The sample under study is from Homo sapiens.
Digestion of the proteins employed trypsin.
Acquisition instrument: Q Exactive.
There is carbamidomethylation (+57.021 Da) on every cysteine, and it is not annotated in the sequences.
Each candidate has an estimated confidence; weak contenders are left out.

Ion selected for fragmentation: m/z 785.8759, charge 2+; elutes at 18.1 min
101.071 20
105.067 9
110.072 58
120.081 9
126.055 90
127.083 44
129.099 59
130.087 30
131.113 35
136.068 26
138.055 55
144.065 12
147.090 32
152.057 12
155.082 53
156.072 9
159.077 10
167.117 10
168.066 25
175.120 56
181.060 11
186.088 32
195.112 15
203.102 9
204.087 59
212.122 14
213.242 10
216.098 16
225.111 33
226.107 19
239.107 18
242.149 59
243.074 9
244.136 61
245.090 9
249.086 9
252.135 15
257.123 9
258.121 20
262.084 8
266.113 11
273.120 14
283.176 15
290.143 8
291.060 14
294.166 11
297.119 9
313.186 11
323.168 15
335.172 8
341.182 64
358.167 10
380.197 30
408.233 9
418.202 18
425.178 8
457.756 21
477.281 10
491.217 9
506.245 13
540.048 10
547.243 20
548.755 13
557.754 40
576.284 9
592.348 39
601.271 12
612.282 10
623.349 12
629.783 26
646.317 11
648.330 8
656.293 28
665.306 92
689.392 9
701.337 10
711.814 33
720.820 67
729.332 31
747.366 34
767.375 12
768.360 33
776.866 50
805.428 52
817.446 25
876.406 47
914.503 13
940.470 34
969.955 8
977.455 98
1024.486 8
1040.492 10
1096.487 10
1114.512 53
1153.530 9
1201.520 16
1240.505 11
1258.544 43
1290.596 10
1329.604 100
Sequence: IQAGSHTETVEQDR - 0.99
Mods: none
Elemental formula: C63H103N21O26
Calculated monoisotopic mass: 1569.7383 Da
Precursor error: -0.7 ppm
Intensity explained: 42%
Bonds covered: 13 of 13
Neutral mass: 1569.737 Da
Specificity: one end was not made by the enzyme
Peak annotations:
175.12: y1
290.14: y2
418.20: y3
547.24: y4
646.32: y5
747.37: y6
876.41: y7
977.46: y8
1114.51: y9
557.75: y9^2
601.27: y10^2
1258.54: y11
629.78: y11^2
1329.60: y12
665.31: y12^2
729.33: y13^2
242.15: b2
313.19: b3
1024.49: b10
1153.53: b11
273.12: y2-NH3
1096.49: y9-H2O
548.76: y9-H2O^2
656.29: y12-H2O^2
720.82: y13-NH3^2
576.28: b6-H2O
776.87: precursor-H2O^2
216.10: AGS internal
257.12: QAG internal
101.07: Q immonium
110.07: H immonium